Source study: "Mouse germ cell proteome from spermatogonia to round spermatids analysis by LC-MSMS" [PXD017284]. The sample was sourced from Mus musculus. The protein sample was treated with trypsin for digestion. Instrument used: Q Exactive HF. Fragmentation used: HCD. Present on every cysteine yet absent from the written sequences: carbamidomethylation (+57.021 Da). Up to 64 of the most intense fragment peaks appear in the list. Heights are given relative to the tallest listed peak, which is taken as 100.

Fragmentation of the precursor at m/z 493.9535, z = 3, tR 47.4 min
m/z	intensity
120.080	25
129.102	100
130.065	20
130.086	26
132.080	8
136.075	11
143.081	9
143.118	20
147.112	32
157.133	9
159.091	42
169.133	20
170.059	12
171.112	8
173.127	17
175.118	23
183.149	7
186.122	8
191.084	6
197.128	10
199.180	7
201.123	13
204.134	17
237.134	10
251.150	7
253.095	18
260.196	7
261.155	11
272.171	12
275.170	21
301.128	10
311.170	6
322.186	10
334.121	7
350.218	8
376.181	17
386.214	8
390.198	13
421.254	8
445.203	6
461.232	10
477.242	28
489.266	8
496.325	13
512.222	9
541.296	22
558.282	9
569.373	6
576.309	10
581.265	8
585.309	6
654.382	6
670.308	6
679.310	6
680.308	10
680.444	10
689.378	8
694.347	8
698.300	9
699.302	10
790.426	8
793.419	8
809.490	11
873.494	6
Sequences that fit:
* LKGSGN(+0.98)LEAIHVIK 85%
Mods: deamidation on N6
Formula: C66H114N18O20
Error: -4.7 ppm
Interpreted peaks: 147.112: y1 | 260.196: y2 | 496.325: y4 | 680.444: y6 | 809.490: y7 | 558.282: b6 | 129.102: y1-H2O | 130.086: y1-NH3